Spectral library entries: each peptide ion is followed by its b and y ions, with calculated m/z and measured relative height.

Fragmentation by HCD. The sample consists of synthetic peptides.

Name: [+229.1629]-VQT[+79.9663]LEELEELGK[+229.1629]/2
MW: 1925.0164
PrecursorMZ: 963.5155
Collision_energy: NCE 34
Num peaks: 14
329.239 100 b1
376.276 56 y1
433.297 83 y2
457.297 85 b2
546.381 50 y3
675.424 51 y4
804.466 38 y5
880.438 23 b5
917.551 39 y6
1009.480 10 b6
1046.593 38 y7
1122.565 6 b7
1175.636 38 y8
1288.720 60 y9

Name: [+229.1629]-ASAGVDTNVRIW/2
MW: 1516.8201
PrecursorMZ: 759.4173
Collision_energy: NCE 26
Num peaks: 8
301.207 22 b1
600.830 44 b10 2+
615.366 11 b5
657.372 22 b11 2+
730.393 100 b6
788.441 78 y6
945.484 11 b8
1217.627 22 y11

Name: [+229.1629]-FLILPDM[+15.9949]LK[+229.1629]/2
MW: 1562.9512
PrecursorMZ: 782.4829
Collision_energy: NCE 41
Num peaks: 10
376.276 28 y1
377.239 71 b1
489.360 12 y2
490.323 100 b2
603.407 80 b3
636.395 4 y3
716.491 39 b4
848.475 6 y5
928.570 8 b6
961.559 2 y6

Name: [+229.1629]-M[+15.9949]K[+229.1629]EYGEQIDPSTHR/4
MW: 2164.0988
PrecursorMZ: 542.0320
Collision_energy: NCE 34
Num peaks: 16
175.119 9 y1
299.159 39 y5 2+
312.178 3 y2
356.672 6 y6 2+
367.735 2 b2 2+
413.226 8 y3
432.257 13 b3 2+
500.258 18 y4
513.788 25 b4 2+
597.310 100 y5
606.820 63 b6 2+
670.850 76 b7 2+
712.337 17 y6
727.392 6 b8 2+
784.905 17 b9 2+
825.421 4 y7

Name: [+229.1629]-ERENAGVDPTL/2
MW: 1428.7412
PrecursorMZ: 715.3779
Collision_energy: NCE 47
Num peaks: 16
132.102 17 y1
233.150 67 y2
330.202 27 y3
359.213 47 b1
415.222 21 b5 2+
443.733 99 b6 2+
445.229 2 y4
493.267 25 b7 2+
550.780 100 b8 2+
644.357 17 b3
758.399 14 b4
786.399 3 y8
829.437 15 b5
886.458 58 b6
985.526 12 b7
1100.553 27 b8

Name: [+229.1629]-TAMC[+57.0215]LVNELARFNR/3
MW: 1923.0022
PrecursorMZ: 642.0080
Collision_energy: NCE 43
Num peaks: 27
175.119 100 y1
289.162 15 y2
296.669 4 y4 2+
331.218 33 b1
332.188 4 y5 2+
388.730 35 y6 2+
402.255 80 b2
436.230 28 y3
510.273 6 y8 2+
533.295 97 b3
559.807 5 y9 2+
592.331 2 y4
663.369 3 y5
693.326 87 b4
696.364 6 y11 2+
744.897 4 b11 2+
761.885 5 y12 2+
776.453 4 y6
797.403 9 y13 2+
806.410 37 b5
818.431 1 b12 2+
875.453 8 b13 2+
905.479 10 b6
1019.522 8 b7
1118.607 2 y9
1148.564 2 b8
1332.685 1 b10

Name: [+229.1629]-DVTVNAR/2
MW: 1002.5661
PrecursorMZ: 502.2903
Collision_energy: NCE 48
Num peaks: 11
175.119 87 y1
246.156 16 y2
345.197 100 b1
360.199 11 y3
444.266 67 b2
459.267 10 y4
545.313 92 b3
560.315 11 y5
644.382 18 b4
659.383 40 y6
758.425 9 b5